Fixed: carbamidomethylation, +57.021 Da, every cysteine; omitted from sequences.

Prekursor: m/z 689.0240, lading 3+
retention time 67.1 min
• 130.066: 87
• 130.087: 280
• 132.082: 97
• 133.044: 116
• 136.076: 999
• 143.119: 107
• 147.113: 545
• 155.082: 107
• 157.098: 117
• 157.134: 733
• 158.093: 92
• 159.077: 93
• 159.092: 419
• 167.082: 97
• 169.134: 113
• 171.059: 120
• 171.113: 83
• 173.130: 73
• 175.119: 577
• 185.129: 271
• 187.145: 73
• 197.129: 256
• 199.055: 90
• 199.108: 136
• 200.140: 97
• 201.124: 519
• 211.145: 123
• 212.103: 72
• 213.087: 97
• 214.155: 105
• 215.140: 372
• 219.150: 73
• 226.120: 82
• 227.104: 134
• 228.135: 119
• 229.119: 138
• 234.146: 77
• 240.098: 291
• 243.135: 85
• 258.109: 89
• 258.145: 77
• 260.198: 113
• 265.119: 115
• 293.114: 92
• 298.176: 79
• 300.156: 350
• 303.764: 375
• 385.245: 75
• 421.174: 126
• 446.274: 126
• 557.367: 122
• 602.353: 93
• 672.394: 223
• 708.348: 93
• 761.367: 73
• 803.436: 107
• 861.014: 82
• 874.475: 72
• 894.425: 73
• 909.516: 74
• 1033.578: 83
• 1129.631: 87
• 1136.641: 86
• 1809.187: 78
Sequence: AIDIYEQVGTTAMDSPLLK
How sure: confident, 99%
Also possible: none
Modified residues: none
Calculated mass: 2064.0449 Da
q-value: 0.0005
Protein match: NSF attachment protein alpha (NAPA, F7DE75)
Location: 274-292
Neutral mass: 2064.050 Da
Order not fixed by the main ion series: A1-I2, I4-T11, S15-P16
Fragment ions:
| m/z | ion |
|---|---|
| 136.076 | Imm-Y |
| 157.134 | a2 |
| 147.113 | y1 |
| 300.156 | b3 |
| 130.087 | y1-NH3 |
| 185.129 | b2 |
| 672.394 | y6 |
| 421.174 | internal YEQ |
| 557.367 | y5 |
| 260.198 | y2 |
| 803.436 | y7 |
| 298.176 | internal SPL |
| 258.145 | internal VGT |
| 187.145 | y3(2+) |
| 874.475 | y8 |

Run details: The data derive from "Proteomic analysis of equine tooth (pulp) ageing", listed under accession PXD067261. Sample: Equus caballus. The sample: material: dental pulp of cheek tooth; extract: guanidine hydrochloride extract. The proteins had been digested by trypsin. Tandem mass spectra were obtained on Q Exactive HF.